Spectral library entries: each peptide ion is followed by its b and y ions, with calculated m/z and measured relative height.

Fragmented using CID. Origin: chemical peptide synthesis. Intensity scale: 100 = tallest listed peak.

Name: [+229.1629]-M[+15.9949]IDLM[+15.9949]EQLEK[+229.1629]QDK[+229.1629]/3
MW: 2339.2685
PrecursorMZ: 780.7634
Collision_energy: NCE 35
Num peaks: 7
376.276 6 y1
488.813 2 y4 2+
605.317 2 b3
673.906 2 y7 2+
738.427 100 y8 2+
868.487 6 y10 2+
982.542 6 y12 2+

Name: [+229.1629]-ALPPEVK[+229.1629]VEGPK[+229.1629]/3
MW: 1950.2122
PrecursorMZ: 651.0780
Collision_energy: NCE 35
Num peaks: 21
301.207 19 b1
376.276 3 y1
414.291 28 b2
473.328 5 y2
511.344 1 b3
530.350 19 y3
558.363 6 y6 2+
597.387 18 b7 2+
608.397 22 b4
659.393 5 y4
672.419 3 y8 2+
711.442 25 b9 2+
720.945 12 y9 2+
737.440 6 b5
739.953 7 b10 2+
758.461 7 y5
769.471 100 y10 2+
788.479 1 b11 2+
826.013 15 y11 2+
836.508 2 b6
1115.719 1 y6

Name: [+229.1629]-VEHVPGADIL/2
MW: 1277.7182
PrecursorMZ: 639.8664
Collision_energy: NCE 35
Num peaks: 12
329.239 1 b1
424.745 3 b6 2+
458.281 2 b2
460.264 7 b7 2+
517.777 100 b8 2+
574.319 67 b9 2+
585.324 65 y6
595.340 19 b3
684.393 5 y7
694.409 99 b4
919.520 2 b7
1034.547 2 b8

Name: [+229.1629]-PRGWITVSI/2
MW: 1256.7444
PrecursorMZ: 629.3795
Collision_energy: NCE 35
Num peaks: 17
219.134 10 y2
318.202 1 y3
327.223 4 b1
363.716 4 b4 2+
419.250 2 y4
420.258 9 b5 2+
470.782 59 b6 2+
483.324 4 b2
520.316 96 b7 2+
532.334 2 y5
540.346 2 b3
563.832 100 b8 2+
726.425 4 b4
839.509 16 b5
940.557 18 b6
1039.625 24 b7
1126.657 4 b8

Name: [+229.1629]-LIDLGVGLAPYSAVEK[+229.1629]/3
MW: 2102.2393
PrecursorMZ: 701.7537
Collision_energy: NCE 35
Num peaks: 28
302.697 1 y3 2+
343.254 6 b1
376.276 42 y1
456.338 3 b2
463.263 3 y6 2+
505.318 100 y2
511.790 77 y7 2+
547.308 15 y8 2+
571.365 10 b3
603.850 10 y9 2+
604.387 43 y3
632.361 6 y10 2+
675.424 21 y4
681.895 10 y11 2+
684.449 30 b4
741.471 57 b5
762.456 12 y5
766.948 3 y13 2+
824.461 2 y14 2+
840.539 12 b6
881.003 10 y15 2+
897.561 23 b7
925.519 4 y6
1010.645 15 b8
1022.572 58 y7
1081.682 59 b9
1093.609 5 y8
1341.798 1 b11

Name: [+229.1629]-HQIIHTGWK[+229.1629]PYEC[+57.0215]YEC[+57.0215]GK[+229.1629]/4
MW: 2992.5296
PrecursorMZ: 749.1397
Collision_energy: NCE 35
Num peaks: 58
248.147 7 b2 2+
297.168 4 y3 2+
304.690 7 b3 2+
339.533 1 b7 3+
361.232 3 b4 2+
361.689 3 y4 2+
367.229 6 b1
376.276 25 y1
401.559 1 b8 3+
429.761 16 b5 2+
433.297 29 y2
443.221 3 y5 2+
480.285 10 b6 2+
495.288 13 b2
508.796 10 b7 2+
520.645 28 b9 3+
523.236 7 y6 2+
552.996 7 b10 3+
587.757 13 y7 2+
593.328 51 y3
597.965 4 y10 3+
601.835 17 b8 2+
607.351 7 b11 3+
608.372 23 b3
650.365 16 b12 3+
659.992 7 y11 3+
669.289 6 y8 2+
678.999 6 y12 3+
703.708 26 b13 3+
712.681 19 y13 3+
717.815 100 y9 2+
721.456 64 b4
722.370 74 y4
758.063 25 b14 3+
780.464 45 b9 2+
796.062 16 y15 3+
801.077 83 b15 3+
833.757 3 y16 3+
854.421 17 b16 3+
858.515 9 b5
873.428 6 b17 3+
885.434 20 y5
896.444 23 y10 2+
910.522 7 b11 2+
975.044 7 b12 2+
989.484 23 y11 2+
1016.584 3 b7
1017.995 45 y12 2+
1045.464 54 y6
1068.518 45 y13 2+
1136.590 10 b14 2+
1174.507 3 y7
1193.590 4 y15 2+
1201.112 6 b15 2+
1202.663 3 b8
1250.132 1 y16 2+
1314.161 1 y17 2+
1434.623 10 y9

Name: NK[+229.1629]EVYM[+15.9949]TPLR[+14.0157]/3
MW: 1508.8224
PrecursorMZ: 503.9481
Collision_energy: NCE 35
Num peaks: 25
189.135 16 y1
200.139 2 y3 2+
236.658 22 b2 2+
250.663 3 y4 2+
301.179 42 b3 2+
302.219 15 y2
324.181 5 y5 2+
350.713 100 b4 2+
399.271 22 y3
405.713 47 y6 2+
432.245 35 b5 2+
455.247 32 y7 2+
472.308 58 b2
500.319 2 y4
519.768 9 y8 2+
556.286 24 b7 2+
601.351 71 b3
604.813 9 b8 2+
647.354 40 y5
661.355 26 b9 2+
698.397 2 y9 2+
700.419 42 b4
810.418 87 y6
863.482 5 b5
909.486 10 y7